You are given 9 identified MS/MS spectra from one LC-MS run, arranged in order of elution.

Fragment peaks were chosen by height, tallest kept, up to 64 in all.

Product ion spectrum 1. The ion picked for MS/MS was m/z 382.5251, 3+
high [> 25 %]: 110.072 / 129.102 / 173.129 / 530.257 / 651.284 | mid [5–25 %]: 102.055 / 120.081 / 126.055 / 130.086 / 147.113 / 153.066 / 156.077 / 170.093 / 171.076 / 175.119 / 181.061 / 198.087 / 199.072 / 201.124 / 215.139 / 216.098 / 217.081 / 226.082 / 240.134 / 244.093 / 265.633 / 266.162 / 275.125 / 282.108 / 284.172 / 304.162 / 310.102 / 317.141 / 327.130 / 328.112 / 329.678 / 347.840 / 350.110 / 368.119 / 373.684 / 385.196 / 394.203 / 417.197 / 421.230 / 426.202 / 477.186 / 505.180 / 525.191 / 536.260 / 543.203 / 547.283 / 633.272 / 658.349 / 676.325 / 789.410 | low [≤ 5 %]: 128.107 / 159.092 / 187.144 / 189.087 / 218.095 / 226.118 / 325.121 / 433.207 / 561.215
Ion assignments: 530.257 y4 | 102.055 imm. E | 175.119 y1 | 658.349 y5 | 304.162 y2 | 385.196 y6-18(2+) | 329.678 y5(2+) | 394.203 y6(2+) | 265.633 y4(2+) | 433.207 y3 | 218.095 a2
Putative peptide: NMLEKPEER [very likely, 90%]

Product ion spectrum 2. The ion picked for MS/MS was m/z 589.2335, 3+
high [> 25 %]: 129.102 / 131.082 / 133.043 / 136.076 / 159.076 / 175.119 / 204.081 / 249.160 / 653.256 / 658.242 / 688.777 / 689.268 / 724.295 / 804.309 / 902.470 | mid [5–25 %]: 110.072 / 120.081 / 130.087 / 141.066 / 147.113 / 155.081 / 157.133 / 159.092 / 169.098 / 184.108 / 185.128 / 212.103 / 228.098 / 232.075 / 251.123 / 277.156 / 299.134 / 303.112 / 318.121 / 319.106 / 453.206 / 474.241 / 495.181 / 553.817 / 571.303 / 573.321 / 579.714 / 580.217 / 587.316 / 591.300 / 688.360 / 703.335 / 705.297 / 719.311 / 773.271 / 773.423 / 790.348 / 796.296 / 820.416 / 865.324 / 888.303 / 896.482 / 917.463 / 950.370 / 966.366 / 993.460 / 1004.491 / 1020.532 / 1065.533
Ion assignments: 724.295 y11(2+) | 131.082 a2 | 688.777 y10(2+) | 804.309 y12(2+) | 133.043 imm. C(cam) | 175.119 y1 | 159.076 b2 | 653.256 y9(2+) | 136.076 imm. Y | 658.242 y4 | 204.081 internal AC[Carbamidomethyl]-28 | 120.081 imm. F | 232.075 internal AC[Carbamidomethyl] | 319.106 b3 | 303.112 internal AC[Carbamidomethyl]A | 141.066 b2-18 | 773.271 y5 | 318.121 y2-17 | 495.181 y3 | 888.303 y6 | 796.296 b13(2+)
Putative peptide: SAC[Carbamidomethyl]AAFNRDDYC[Carbamidomethyl]C[Carbamidomethyl]R [near certain, 99%]

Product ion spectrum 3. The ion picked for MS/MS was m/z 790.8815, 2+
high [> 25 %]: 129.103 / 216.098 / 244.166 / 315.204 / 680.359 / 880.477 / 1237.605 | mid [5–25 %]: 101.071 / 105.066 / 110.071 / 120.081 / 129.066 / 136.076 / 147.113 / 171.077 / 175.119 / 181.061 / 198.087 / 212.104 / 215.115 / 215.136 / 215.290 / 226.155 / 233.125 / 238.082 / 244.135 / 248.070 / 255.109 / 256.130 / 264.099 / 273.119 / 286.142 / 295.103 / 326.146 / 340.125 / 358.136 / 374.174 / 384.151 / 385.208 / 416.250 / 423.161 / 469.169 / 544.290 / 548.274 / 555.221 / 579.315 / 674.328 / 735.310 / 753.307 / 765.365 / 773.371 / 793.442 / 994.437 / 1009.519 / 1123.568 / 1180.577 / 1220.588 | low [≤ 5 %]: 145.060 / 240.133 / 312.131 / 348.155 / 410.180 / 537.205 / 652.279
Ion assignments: 244.166 y2 | 1237.605 y12 | 216.098 b3 | 315.204 y3 | 880.477 y8 | 129.103 y1-18 | 680.359 y6 | 579.315 y5 | 416.250 y4 | 1180.577 y11 | 198.087 b3-18 | 129.066 b2 | 1009.519 y9 | 226.155 y2-18 | 101.071 a2 | 793.442 y7 | 326.146 b4-18 | 147.113 y1 | 674.328 y13-18(2+) | 255.109 internal GSQ-18 | 136.076 imm. Y | 1123.568 y10 | 273.119 internal GSQ | 1220.588 y12-17 | 555.221 b7-17 | 358.136 internal GGNE | 384.151 b5-17 | 145.060 internal GS
Putative peptide: AGSQGGNESLTYTAPK [near certain, 99%]

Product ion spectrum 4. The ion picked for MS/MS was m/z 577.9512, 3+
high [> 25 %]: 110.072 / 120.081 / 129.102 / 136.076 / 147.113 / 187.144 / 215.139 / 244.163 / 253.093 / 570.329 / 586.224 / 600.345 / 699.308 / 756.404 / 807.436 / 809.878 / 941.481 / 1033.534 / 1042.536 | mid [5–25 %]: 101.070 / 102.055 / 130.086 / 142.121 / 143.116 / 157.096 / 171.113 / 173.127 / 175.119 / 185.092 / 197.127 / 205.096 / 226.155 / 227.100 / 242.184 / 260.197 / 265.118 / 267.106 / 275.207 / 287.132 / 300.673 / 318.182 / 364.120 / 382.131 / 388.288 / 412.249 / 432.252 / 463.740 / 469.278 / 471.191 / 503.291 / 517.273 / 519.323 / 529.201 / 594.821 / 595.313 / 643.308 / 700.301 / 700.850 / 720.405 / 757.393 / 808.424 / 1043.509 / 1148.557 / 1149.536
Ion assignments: 129.102 y1-18 | 120.081 imm. F | 1033.534 y9 | 147.113 y1 | 110.072 imm. H | 809.878 y14(2+) | 699.308 b6 | 807.436 y7 | 318.182 b3 | 275.207 y2 | 171.113 b2 | 529.201 internal FEHD | 130.086 y1-17 | 643.308 y11(2+) | 720.405 y6 | 517.273 y9(2+) | 1148.557 y10 | 102.055 imm. E | 143.116 a2 | 388.288 y3
Putative peptide: LGFEHDPESSNMLKK [near certain, 99%]
Apparently also in the isolation window: ITGQWTGPAPK/2 at m/z 578.31, with 215.139 b2 | 244.163 y2 | 469.278 y5 | 756.404 y7 | 941.481 y9 | 1042.536 y10

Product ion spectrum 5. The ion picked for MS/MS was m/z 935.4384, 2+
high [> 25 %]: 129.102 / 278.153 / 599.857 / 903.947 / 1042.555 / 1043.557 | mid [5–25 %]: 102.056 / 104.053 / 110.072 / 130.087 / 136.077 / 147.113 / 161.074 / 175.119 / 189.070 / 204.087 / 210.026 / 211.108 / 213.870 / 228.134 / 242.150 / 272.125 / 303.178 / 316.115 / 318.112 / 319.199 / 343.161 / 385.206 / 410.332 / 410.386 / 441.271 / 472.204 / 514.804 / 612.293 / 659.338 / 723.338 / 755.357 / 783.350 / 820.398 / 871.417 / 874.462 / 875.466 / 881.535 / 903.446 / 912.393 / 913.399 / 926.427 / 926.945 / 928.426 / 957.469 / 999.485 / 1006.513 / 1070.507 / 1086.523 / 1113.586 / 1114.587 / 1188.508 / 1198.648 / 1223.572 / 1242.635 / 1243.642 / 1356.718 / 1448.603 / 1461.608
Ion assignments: 903.947 prec-64(2+) iso1 | 129.102 y1-18 | 147.113 y1 | 723.338 y7 | 903.446 prec-64(2+) | 1070.507 y10 | 999.485 y9 | 130.087 y1-17 | 871.417 b8 | 228.134 b2 | 319.199 y3 | 783.350 b7-17 | 343.161 b3 | 316.115 internal DEA | 926.945 prec-17(2+) | 104.053 imm. M | 659.338 y7-64 | 755.357 y14-18(2+) | 102.056 imm. E | 472.204 b4 | 211.108 b2-17 | 136.077 imm. Y
Putative peptide: VQDEAEKAYIAAM[Oxidation]DTAK [very likely, 90%]

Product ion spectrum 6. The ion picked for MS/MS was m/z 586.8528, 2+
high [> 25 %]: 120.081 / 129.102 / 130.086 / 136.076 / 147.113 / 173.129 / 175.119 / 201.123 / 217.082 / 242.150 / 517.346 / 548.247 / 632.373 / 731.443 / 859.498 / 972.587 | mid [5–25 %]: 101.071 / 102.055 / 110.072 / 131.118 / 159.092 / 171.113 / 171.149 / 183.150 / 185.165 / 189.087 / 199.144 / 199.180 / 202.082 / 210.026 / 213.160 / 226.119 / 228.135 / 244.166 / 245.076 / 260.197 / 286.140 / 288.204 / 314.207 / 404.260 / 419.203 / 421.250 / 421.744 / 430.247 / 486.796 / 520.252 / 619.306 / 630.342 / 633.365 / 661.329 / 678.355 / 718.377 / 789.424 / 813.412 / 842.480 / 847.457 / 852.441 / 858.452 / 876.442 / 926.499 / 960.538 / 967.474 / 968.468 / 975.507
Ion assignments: 173.129 a2 | 201.123 b2 | 859.498 y7 | 731.443 y6 | 632.373 y5 | 175.119 y1 | 972.587 y8 | 517.346 y4 | 421.744 y7-17(2+) | 486.796 y8(2+) | 842.480 y7-17 | 314.207 b3 | 421.250 y7-18(2+) | 101.071 imm. Q | 404.260 y3
Putative peptide: SLLQVDLTKR [near certain, 99%]

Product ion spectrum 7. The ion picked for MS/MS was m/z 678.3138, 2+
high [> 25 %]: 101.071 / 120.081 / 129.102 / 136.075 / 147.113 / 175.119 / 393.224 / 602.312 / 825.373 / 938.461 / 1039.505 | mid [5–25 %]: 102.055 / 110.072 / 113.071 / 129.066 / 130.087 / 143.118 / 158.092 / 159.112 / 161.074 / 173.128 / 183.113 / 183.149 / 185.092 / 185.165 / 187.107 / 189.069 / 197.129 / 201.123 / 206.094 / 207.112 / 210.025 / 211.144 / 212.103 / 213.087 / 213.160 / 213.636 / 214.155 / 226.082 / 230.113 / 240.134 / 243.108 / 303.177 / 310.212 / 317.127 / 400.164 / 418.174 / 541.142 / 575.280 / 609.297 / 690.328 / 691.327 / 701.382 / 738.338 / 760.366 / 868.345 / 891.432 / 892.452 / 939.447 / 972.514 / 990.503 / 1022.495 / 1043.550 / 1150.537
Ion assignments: 825.373 y7 | 1039.505 y9 | 938.461 y8 | 393.224 y3 | 101.071 imm. Q | 120.081 imm. F | 175.119 y1 | 212.103 internal QT-18 | 201.123 internal IS | 400.164 b4-18 | 609.297 y5 | 161.074 a2 | 189.069 b2 | 738.338 y6 | 317.127 b3 | 575.280 y10-18(2+) | 418.174 b4 | 183.113 internal IS-18 | 230.113 internal QT | 1150.537 y10-17 | 158.092 y1-17 | 173.128 internal IS-28 | 102.055 imm. E
Putative peptide: GMQTISETDFAR [near certain, 99%]

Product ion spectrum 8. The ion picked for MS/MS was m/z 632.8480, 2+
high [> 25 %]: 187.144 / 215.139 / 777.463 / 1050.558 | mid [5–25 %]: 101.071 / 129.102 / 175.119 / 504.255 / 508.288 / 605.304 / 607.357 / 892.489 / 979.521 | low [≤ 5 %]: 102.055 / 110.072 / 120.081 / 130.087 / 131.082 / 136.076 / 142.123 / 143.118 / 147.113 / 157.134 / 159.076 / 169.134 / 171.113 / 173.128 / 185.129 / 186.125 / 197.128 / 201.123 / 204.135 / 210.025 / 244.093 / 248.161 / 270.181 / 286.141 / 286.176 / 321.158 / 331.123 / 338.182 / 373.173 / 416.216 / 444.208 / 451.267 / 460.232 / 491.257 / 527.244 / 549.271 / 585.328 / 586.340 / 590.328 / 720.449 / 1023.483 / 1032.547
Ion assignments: 187.144 a2 | 1050.558 y10 | 215.139 b2 | 777.463 y7 | 979.521 y9 | 607.357 y5 | 508.288 y4 | 892.489 y8 | 175.119 y1 | 286.176 b3 | 136.076 imm. Y | 1032.547 y10-18 | 143.118 internal GI-28 | 321.158 y2-17 | 338.182 y2 | 159.076 internal AS | 590.328 y5-17 | 331.123 internal ASDG | 527.244 b6-18 | 197.128 b2-18 | 491.257 y4-17 | 171.113 internal GI | 373.173 internal SDGI | 286.141 internal DGI | 157.134 internal IA-28 | 270.181 internal GIV | 131.082 internal AS-28 | 451.267 y3 | 185.129 internal IA
Putative peptide: TIASDGIVGLYR [near certain, 99%]

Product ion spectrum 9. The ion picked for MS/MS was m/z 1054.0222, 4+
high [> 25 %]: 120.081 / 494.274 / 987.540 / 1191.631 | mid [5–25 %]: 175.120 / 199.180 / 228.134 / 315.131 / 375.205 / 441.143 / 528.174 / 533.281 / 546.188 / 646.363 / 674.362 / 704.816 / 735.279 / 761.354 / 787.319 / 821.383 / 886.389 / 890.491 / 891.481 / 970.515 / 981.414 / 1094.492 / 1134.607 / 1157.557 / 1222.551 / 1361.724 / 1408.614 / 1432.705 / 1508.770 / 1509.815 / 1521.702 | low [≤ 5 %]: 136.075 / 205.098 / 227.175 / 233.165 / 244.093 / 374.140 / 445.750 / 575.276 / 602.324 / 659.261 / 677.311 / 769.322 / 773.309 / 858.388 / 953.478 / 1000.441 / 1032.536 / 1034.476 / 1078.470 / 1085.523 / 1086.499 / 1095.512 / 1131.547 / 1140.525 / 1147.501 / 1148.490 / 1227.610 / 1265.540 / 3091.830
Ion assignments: 987.540 y9 | 494.274 y9(2+) | 1191.631 y11 | 120.081 imm. F | 890.491 y8 | 1134.607 y10 | 674.362 b6 | 1408.614 b12 | 533.281 y5 | 1361.724 y13 | 546.188 internal PM[Oxidation]EGD | 1521.702 b13 | 646.363 y6 | 1222.551 b10 | 199.180 internal IL-28 | 821.383 b7 | 375.205 b3 | 175.120 y1 | 315.131 internal NEA | 970.515 y9-17 | 1094.492 b9 | 228.134 internal IN | 981.414 b8 | 445.750 y8(2+) | 233.165 a2 | 374.140 internal PM[Oxidation]E | 244.093 internal NE | 575.276 b5 | 205.098 internal FG | 227.175 internal IL
Putative peptide: FINEAVM[Oxidation]C[Carbamidomethyl]LQEGILANPM[Oxidation]EGDIGAVFGLGFPPFLGGPFR [very likely, 90%]

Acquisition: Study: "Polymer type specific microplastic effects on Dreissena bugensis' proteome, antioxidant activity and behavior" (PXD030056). The origin of the sample is Dreissena rostriformis bugensis. Digestive gland lysed in urea/thiourea/CHAPS buffer, sonicated, reduced, alkylated and trypsin-digested in solution; nano-LC on PepMap C18 (50 cm) with 170 min gradient; Q Exactive HF-X data-dependent acquisition, top 15. Sample details: material: digestive gland. Proteolysis was carried out with trypsin. Data were collected on Q Exactive HF-X.